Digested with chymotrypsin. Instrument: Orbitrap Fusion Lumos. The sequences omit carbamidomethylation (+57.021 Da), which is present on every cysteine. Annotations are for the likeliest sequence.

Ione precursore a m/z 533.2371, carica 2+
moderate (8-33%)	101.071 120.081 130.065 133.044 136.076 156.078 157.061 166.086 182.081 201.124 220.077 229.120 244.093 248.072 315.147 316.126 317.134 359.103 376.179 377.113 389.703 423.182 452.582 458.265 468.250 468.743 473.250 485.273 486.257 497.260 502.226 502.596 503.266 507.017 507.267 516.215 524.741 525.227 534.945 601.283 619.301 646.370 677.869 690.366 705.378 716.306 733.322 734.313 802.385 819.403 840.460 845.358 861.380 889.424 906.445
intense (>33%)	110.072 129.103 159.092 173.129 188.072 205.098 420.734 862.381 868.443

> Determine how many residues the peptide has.
Residues: 8.

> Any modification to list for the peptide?
No.

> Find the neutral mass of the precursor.
Mass (neutral) 1064.460 Da, computed as (m/z − 1.00728) × 2.

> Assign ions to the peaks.
205.098 → y1
248.072 → b2
377.113 → b3
733.322 → b6
861.380 → b7
315.147 → y2-H2O
316.126 → y2-NH3
359.103 → b3-H2O
133.044 → a1
220.077 → a2
458.265 → int(SEKL)
485.273 → int(KLDQ)
486.257 → int(EKLD)
101.071 → imm(Q)
159.092 → imm(W)

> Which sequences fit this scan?
CSEKLDQW, high

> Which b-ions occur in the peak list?
b2, b3, b6 and b7.